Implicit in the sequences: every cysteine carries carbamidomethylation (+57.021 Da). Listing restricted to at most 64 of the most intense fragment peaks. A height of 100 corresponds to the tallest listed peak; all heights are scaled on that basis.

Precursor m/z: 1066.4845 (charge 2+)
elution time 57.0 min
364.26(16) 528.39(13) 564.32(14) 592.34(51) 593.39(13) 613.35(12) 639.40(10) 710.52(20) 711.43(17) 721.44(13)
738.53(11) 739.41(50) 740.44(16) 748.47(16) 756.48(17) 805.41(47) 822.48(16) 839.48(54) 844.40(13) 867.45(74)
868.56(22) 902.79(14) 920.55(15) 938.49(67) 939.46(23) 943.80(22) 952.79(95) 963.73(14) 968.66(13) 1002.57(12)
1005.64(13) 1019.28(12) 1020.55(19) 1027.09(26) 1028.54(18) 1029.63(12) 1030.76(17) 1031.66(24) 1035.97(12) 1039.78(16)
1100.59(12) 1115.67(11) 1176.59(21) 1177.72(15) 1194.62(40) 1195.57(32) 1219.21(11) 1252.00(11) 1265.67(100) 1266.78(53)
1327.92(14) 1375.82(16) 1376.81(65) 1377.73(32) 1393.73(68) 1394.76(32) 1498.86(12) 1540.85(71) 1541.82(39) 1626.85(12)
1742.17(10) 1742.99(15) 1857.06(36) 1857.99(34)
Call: (fo)-SLPEHFQAEPYGLEDDTR
ID confidence: medium
Next best: S(fo)LPEHFQAEPYGLEDDTR, very low
What each peak is under the best match:
564.32	a(5)
592.34	b(5)
593.39	b(5)+i
721.44	b(6)-18
739.41	b(6)
740.44	b(6)+i
748.47	y(6)
805.41	y(7)
839.48	y(14)^2 or a(7)
867.45	b(7)
868.56	b(7)+i
920.55	b(8)-18
938.49	b(8)
939.46	b(8)+i
952.79	y(16)^2
968.66	y(8)
1176.59	y(10)-18
1177.72	y(10)-18+i
1194.62	y(10)
1195.57	y(10)+i
1265.67	y(11)
1266.78	y(11)+i
1393.73	y(12)
1394.76	y(12)+i
1540.85	y(13)
1541.82	y(13)+i
1626.85	b(14)
1857.06	b(16)
1857.99	b(16)+i

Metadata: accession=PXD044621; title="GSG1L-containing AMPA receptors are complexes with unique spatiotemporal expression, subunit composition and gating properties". The material is from Rattus norvegicus. Conditions of this sample: material: brain membranes; extract: affinity purified protein complexes, in-gel tryptic digest. The enzyme used for digestion was trypsin. The instrument was LTQ Orbitrap Elite. Fragment masses are of low resolution, good to about 0.5 m/z.